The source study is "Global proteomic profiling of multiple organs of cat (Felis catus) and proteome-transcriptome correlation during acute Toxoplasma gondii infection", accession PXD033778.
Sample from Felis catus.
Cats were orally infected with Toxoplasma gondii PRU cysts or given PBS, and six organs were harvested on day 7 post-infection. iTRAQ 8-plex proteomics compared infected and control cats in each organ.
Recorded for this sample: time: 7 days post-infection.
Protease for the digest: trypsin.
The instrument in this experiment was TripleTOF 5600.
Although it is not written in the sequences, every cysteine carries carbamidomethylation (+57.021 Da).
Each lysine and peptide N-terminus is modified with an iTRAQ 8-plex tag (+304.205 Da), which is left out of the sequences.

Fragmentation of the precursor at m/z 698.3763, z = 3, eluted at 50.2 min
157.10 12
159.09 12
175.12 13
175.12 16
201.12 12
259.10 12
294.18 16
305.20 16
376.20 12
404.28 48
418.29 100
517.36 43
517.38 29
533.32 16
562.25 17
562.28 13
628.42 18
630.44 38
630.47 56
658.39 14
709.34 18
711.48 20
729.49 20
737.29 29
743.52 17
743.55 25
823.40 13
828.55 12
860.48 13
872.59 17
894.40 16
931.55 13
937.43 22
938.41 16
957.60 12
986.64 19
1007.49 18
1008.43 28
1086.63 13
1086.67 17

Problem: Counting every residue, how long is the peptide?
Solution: Its length is 16 residues.

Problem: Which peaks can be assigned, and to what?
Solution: 175.12 (y1) | 376.20 (y3) | 418.29 (b1) | 562.25 (y5) | 711.48 (b4-H2O) | 729.49 (b4) | 828.55 (b5) | 894.40 (y8) | 957.60 (b6) | 1007.49 (y9) | 1086.63 (b7)

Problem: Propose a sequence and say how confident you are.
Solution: LPLTVEEIANFGESNR 0.99

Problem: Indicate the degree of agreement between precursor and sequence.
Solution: Computed m/z 698.3775, giving -1.8 ppm error.

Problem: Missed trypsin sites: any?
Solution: No site was missed.

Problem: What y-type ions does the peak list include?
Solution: y1, y3, y5, y8 and y9.

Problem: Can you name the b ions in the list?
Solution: b1, b4, b5, b6 and b7.